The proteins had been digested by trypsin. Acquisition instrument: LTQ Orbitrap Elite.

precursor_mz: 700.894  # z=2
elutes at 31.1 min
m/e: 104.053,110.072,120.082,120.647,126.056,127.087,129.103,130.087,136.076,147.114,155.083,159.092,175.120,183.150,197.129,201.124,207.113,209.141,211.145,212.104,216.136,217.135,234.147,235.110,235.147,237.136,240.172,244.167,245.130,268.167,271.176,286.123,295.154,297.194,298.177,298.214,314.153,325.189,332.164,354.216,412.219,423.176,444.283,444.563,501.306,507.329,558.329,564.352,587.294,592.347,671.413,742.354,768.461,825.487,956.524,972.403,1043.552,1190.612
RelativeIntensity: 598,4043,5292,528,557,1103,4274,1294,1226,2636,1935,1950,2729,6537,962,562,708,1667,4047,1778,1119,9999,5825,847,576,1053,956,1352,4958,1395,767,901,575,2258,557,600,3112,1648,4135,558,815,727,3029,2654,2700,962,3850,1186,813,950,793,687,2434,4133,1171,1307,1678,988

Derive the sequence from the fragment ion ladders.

At charge 2+, a precursor m/z of 700.894 gives a neutral mass of 1399.773 Da.

Here is the y series, read from the C-terminus and starting from water plus a proton (19.018):
y1 147.114: +128.096 = K
y2 234.147: +87.033 = S
y4 444.283: +210.136 = possibly L/I + P
y5 501.306: +57.023 = G
y6 558.329: +57.023 = G
y7 671.413: +113.084 = L/I
y8 768.461: +97.048 = P
y9 825.487: +57.026 = G
y10 956.524: +131.037 = M
y11 1043.552: +87.028 = S
y12 1190.612: +147.060 = F
Interval from the last y ion to the full peptide (MH+): 210.17 = a gap (residues unknown)

So far the sequence reads [210.17]FSMGPLGG[210.136]SK, with masses in place of the unread parts. L stands for leucine or isoleucine, which have the same mass.

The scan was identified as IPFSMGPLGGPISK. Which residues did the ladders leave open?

IP weighs 210.137, for the gap of 210.17.
PI weighs 210.137, for the gap of 210.136.
Whole peptide: calculated 1399.753 Da, measured 1399.773.

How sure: 99%
Ion assignments:
104.053,Imm-M
120.082,Imm-F
127.087,internal GP-CO
129.103,y1-H2O
130.087,y1-NH3
147.114,y1
155.083,internal GP
183.150,a2
201.124,internal IS
207.113,internal FS-CO
211.145,b2
212.104,internal GGP
216.136,y2-H2O
217.135,internal PF-CO
234.147,y2
235.110,internal FS
245.130,internal PF
268.167,internal GPL
286.123,internal MGP
298.177,internal PIS
314.153,internal PFS-H2O
325.189,internal GPLG
332.164,internal PFS
444.283,y4
501.306,y5
558.329,y6
671.413,y7
768.461,y8
825.487,y9
956.524,y10
1043.552,y11
1190.612,y12